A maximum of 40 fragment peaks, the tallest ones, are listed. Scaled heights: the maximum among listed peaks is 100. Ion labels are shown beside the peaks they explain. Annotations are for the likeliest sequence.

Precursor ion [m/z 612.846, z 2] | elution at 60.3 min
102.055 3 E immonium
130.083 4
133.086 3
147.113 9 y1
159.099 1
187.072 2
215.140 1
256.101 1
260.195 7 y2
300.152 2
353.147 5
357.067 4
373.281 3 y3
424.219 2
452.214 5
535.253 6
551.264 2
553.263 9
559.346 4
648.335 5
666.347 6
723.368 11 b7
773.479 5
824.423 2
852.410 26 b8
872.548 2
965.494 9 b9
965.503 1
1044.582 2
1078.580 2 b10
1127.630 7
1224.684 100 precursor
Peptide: [Delta:H(2)C(2)]-NPLSSTPELLK [speculative]; alternatively PSQHMQKKIK [speculative]
More than one peptide fits the precursor and some of the fragments.

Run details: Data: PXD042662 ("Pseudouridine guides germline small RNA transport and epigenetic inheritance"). This one is from Arabidopsis thaliana. The study asks whether pseudouridine marks inherited germline small RNAs in Arabidopsis and mouse. This proteomics part immunoprecipitates GFP-tagged NHP2, a cofactor of the pseudouridine synthase DKC1, from Arabidopsis plants and compares it with control immunoprecipitations from wild-type Col-0 plants to find interacting proteins such as Argonautes. Recorded for this sample: extract: anti-GFP immunoprecipitation. The digestion used trypsin. What were the spectra measured on? Orbitrap Exploris 480.